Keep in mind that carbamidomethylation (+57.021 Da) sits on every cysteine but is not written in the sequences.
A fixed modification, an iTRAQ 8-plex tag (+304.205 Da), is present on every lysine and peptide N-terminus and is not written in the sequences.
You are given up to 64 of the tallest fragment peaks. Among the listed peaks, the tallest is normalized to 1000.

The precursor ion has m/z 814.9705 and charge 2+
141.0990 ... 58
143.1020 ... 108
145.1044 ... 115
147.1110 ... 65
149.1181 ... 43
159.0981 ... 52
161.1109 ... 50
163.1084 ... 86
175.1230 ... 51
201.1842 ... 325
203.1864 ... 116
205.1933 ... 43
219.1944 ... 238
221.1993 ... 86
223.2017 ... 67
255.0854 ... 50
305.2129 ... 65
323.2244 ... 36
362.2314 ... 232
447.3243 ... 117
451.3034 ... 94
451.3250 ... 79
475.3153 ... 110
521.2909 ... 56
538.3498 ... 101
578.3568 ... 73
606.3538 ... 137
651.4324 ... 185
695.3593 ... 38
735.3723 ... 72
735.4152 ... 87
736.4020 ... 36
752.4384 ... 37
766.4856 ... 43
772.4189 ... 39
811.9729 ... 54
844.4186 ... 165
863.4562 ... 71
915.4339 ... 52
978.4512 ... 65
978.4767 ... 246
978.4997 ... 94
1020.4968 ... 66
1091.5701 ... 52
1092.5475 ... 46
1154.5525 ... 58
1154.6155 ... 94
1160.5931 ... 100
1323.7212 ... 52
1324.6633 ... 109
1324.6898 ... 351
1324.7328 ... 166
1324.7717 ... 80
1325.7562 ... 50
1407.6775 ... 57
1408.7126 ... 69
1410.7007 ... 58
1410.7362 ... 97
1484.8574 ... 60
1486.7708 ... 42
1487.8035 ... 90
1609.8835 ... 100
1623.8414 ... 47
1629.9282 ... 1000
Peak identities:
tag ion	305.2129
b1	362.2314
a2	447.3243
y1	451.3250
b2	475.3153
y2	538.3498
a3	578.3568
b3	606.3538
y3	651.4324
b4	735.4152
b5	863.4562
b6	978.4767
b7	1091.5701
y7	1154.6155
b8-H2O	1160.5931
Best match: GLMEQDLSK
Est. probability: 0.99
Chemical formula: C56[13C]14H121N17[15N]2O22S
Backbone bonds with an ion: 8 of 8
Precursor neutral mass: 1627.926 Da
Order not shown by the fragments: none

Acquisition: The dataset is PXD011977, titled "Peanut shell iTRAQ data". The sample under study is from Arachis hypogaea. Peptides were generated by digestion with trypsin. Tandem mass spectra were obtained on TripleTOF 5600.